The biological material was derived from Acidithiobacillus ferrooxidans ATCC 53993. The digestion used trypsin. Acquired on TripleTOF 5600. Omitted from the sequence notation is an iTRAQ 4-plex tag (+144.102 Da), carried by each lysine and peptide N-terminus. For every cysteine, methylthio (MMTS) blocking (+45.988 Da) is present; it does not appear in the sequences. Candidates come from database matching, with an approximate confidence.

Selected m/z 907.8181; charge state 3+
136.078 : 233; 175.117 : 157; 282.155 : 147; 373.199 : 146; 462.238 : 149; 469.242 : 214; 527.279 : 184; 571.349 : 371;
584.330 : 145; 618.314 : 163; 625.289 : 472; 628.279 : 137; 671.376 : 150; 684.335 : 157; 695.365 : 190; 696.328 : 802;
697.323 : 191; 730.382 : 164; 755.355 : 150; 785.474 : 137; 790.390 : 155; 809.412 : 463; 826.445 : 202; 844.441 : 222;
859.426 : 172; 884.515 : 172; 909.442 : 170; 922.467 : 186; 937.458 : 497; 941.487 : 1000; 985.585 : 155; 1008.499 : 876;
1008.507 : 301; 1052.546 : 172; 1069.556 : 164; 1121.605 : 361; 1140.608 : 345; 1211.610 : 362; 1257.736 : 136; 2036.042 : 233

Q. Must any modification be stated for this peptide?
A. The answer is no.

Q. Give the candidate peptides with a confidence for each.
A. TSEYALQALIYLAAQPSGEPVLSR [0.99]

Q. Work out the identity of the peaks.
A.
| m/z | ion |
|---|---|
| 941.487 | y9 |
| 696.328 | b5 |
| 937.458 | b7 |
| 625.289 | b4 |
| 809.412 | b6 |
| 571.349 | y5 |
| 1211.610 | y12 |
| 1121.605 | b9 |
| 1140.608 | y11 |
| 1008.507 | b8 |
| 136.078 | imm. Y |
| 844.441 | y8 |
| 826.445 | y8-H2O |
| 1052.546 | y10-NH3 |
| 1069.556 | y10 |
| 175.117 | y1 |
| 462.238 | b3 |

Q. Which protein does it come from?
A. Rrf2 family transcriptional regulator (DN052_12410, A0A2W1K1I0), residues 6 to 29.

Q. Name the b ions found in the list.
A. b3, b4, b5, b6, b7, b8 and b9.

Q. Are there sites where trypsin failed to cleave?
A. Count: 0.